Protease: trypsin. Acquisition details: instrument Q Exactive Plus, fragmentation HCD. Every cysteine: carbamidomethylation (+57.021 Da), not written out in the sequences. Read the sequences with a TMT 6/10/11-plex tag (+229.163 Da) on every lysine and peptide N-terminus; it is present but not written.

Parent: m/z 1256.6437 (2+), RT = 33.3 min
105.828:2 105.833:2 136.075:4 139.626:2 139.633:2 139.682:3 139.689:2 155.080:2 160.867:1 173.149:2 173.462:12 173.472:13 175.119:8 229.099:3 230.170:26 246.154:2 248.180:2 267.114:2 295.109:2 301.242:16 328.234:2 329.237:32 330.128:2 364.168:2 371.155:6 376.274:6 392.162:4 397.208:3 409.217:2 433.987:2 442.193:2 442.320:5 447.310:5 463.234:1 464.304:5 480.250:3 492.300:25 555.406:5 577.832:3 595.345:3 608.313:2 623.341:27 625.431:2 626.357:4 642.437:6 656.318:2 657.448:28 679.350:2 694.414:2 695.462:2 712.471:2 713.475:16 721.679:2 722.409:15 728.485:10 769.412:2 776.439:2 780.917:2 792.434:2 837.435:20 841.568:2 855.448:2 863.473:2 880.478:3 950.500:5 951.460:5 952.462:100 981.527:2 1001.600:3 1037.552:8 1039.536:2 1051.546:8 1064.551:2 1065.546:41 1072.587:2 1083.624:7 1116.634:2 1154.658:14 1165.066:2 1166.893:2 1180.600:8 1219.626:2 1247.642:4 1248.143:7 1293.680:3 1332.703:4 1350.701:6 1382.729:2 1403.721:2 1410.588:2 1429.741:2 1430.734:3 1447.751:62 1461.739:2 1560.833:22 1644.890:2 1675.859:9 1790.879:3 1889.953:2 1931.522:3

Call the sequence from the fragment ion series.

The precursor at m/z 1256.6437, charge 2+, has a neutral mass of 2511.273 Da.

Reading the y ions from the C-terminus, with water plus a proton (19.018) as the start:
y1 175.119: +156.101 = R
y2 246.154: +71.035 = A
y3 409.217: +163.063 = Y
y4 480.250: +71.033 = A
y5 608.313: +128.063 = Q
y6 679.350: +71.037 = A
y7 792.434: +113.084 = L/I
y8 863.473: +71.039 = A
y9 950.500: +87.027 = S
y10 1051.546: +101.046 = T
y11 1180.600: +129.054 = E
y12 1293.680: +113.080 = L/I
y13 1350.701: +57.021 = G
y14 1447.751: +97.050 = P
y15 1560.833: +113.082 = L/I
y16 1675.859: +115.026 = D
y17 1790.879: +115.020 = D
y18 1889.953: +99.074 = V
Delta (MH+ - last y): 622.33 = residues not identified by this step

Series: b; read from: N-terminus; start: a proton (1.007):
b1 329.237: +328.230 = V with the terminal +229.16
b2 492.300: +163.063 = Y
b3 623.341: +131.041 = M
b4 722.409: +99.068 = V
b5 837.435: +115.026 = D
b6 952.462: +115.027 = D
b7 1065.546: +113.084 = L/I
b9 1219.626: +154.080 = a gap (could be G + P, in either order)
b10 1332.703: +113.077 = L/I
b11 1461.739: +129.036 = E

Match: VYMVDDIPGIETSALAQAYAR, calculated mass 2511.288 Da. Telling L from I takes more than these masses.

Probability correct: 0.99
Fragment assignments: imm. Y at 136.075, internal PG at 155.080, y1 at 175.119, intact tag at 230.170, y2 at 246.154, internal YM-28 at 267.114, internal YM at 295.109, a1 at 301.242, b1 at 329.237, internal VDD at 330.128, internal PGIE at 397.208, y3 at 409.217, a2 at 464.304, y4 at 480.250, b2 at 492.300, a3 at 595.345, y5 at 608.313, b3 at 623.341, y6 at 679.350, a4 at 694.414, b4 at 722.409, y15^2 at 780.917, y7 at 792.434, b5 at 837.435, y8 at 863.473, y9 at 950.500, b6 at 952.462, a7 at 1037.552, y10 at 1051.546, b7 at 1065.546, y11 at 1180.600, b9 at 1219.626, prec-18^2 at 1247.642, prec-17^2 at 1248.143, y12 at 1293.680, b10 at 1332.703, y13 at 1350.701, y14-18 at 1429.741, y14-17 at 1430.734, y14 at 1447.751, b11 at 1461.739, y15 at 1560.833, y16 at 1675.859, y17 at 1790.879, y18 at 1889.953